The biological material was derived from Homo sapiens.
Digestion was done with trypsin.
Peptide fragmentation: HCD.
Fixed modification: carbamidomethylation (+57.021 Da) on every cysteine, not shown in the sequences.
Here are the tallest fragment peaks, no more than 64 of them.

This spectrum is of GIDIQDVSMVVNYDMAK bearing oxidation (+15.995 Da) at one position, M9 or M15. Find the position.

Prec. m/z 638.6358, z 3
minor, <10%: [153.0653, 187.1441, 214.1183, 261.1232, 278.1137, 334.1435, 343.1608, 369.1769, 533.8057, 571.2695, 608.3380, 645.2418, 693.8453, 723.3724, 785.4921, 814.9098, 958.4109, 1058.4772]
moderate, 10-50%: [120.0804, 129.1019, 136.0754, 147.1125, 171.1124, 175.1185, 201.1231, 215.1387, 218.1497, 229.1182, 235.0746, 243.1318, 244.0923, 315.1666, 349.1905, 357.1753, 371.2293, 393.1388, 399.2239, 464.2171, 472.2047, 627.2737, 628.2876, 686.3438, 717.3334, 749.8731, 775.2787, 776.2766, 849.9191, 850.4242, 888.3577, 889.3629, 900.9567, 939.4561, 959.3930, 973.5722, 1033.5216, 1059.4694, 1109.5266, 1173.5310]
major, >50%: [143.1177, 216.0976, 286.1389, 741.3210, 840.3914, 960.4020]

M9, not M15, is consistent with y6 at 741.3210, y7 at 840.3914 and y8 at 939.4561. The peptide is GIDIQDVSM[+15.9949]VVNYDMAK, with the modification on M9.

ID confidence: confident, 99%
Fragment ions: 147.11 [y1], 218.15 [y2], 349.19 [y3], 464.22 [y4], 627.27 [y5], 741.32 [y6], 840.39 [y7], 939.46 [y8], 1173.53 [y10], 171.11 [b2], 286.14 [b3], 399.22 [b4], 129.10 [y1-H2O], 201.12 [y2-NH3], 1109.53 [y10-CH4SO], 628.29 [y11-NH3++], 723.37 [b7-H2O], 958.41 [b9-NH3], 143.12 [a2], 371.23 [a4], 214.12 [internal-VN], 216.10 [internal-QD-CO], 229.12 [internal-ID], 235.07 [internal-SM[+15.9949]], 244.09 [internal-QD], 278.11 [internal-NY], 334.14 [internal-VSM[+15.9949]], 343.16 [internal-QDV], 357.18 [internal-DIQ], 393.14 [internal-NYD], 472.20 [internal-DIQD], 136.08 [Y immonium]